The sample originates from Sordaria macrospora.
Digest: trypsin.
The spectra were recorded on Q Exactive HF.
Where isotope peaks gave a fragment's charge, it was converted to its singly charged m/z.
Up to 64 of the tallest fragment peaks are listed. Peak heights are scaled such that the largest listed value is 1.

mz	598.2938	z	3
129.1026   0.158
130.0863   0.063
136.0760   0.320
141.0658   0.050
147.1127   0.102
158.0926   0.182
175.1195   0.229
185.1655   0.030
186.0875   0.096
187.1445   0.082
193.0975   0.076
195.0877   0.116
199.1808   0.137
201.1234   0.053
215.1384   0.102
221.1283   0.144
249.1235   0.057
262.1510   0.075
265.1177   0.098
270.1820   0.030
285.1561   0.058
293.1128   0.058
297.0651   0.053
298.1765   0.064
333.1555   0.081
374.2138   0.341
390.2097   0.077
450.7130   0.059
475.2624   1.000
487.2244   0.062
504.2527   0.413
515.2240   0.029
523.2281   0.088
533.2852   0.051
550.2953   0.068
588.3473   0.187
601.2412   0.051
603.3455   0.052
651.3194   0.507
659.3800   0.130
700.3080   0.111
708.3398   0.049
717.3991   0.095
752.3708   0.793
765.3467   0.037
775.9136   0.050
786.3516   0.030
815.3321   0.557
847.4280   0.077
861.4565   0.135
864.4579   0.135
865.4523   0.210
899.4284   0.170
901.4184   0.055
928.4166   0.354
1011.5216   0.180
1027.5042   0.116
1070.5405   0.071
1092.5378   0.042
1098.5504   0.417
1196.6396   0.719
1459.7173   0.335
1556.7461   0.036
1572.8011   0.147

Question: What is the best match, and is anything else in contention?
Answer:
#1 YEGHNVDILTFNQSR: confident

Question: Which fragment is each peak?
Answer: 136.0760: imm(Y); 158.0926: y1-NH3; 175.1195: y1; 262.1510: y2; 265.1177: a2; 293.1128: b2; 390.2097: y3; 487.2244: y4-NH3; 504.2527: y4; 601.2412: b5; 651.3194: y5; 700.3080: b6; 752.3708: y6; 815.3321: b7; 865.4523: y7; 928.4166: b8

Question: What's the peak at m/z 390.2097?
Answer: m/z 390.2097 is labelled y3, which refers to the last 3 residues (QSR), charge 1+.

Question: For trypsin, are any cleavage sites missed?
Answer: Zero.

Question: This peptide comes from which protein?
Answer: UTP--glucose-1-phosphate uridylyltransferase (SMACR_04810, A0A8S8ZWD4), residues 194 to 208.